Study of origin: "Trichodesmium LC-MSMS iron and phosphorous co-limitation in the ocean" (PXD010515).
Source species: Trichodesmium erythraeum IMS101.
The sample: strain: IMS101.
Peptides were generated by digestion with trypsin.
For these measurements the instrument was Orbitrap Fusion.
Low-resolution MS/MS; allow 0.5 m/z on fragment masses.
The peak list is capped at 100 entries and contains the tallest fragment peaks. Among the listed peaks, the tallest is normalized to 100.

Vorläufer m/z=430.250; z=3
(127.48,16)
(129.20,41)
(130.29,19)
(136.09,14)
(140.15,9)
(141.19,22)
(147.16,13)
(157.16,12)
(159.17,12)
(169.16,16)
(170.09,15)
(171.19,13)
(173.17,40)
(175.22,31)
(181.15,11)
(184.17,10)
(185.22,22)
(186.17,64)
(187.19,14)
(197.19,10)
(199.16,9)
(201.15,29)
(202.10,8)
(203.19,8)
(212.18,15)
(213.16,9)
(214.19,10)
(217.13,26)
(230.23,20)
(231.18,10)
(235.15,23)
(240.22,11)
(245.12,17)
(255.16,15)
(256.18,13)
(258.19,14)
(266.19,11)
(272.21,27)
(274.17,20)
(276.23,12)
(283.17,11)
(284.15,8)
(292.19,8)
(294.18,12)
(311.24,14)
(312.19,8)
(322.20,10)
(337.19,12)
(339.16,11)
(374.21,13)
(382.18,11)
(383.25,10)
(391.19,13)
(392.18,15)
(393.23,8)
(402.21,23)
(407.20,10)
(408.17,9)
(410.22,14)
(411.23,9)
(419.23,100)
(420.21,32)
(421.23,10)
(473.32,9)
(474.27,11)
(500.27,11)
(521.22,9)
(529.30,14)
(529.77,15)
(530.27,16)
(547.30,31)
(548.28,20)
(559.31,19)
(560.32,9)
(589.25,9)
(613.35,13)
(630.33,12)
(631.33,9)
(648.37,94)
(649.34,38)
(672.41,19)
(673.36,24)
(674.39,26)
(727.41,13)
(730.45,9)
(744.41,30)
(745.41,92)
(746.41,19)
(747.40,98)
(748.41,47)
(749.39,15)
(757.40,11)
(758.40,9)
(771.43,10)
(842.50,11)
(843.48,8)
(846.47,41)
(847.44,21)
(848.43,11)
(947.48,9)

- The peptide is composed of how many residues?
  Residues: 11.

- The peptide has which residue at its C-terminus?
  R, that is, arginine.

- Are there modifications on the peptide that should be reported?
  The answer is no.

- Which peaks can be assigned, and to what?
  y(1) +R at 175.22, y(2) +F at 322.20, y(3) +P at 419.23, y(4) +K at 547.30, y(5) +T at 648.37, y(6) +V at 747.40, y(6) 2+ at 374.21, y(7) +V at 846.47, y(8) +T at 947.48, y(8) 2+ at 474.27, b(2) +NV at 214.19, y(3)-NH3 at 402.21, a(2) at 186.17, y(4)-H2O or y(9)-H2O 2+ at 529.30, y(3) 13C at 420.21, y(5) 13C at 649.34, y(6) 13C at 748.41, y(7) 13C at 847.44

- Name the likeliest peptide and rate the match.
  - NVQTVVTKPFR 99%

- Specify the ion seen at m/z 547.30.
  Ion y(4) is the peak at m/z 547.30: the last 4 residues (KPFR), charge 1+.

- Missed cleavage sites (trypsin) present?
  Zero.

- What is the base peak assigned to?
  The peak at m/z 419.23 comes from y(3), that is, the last 3 residues (PFR), charge 1+.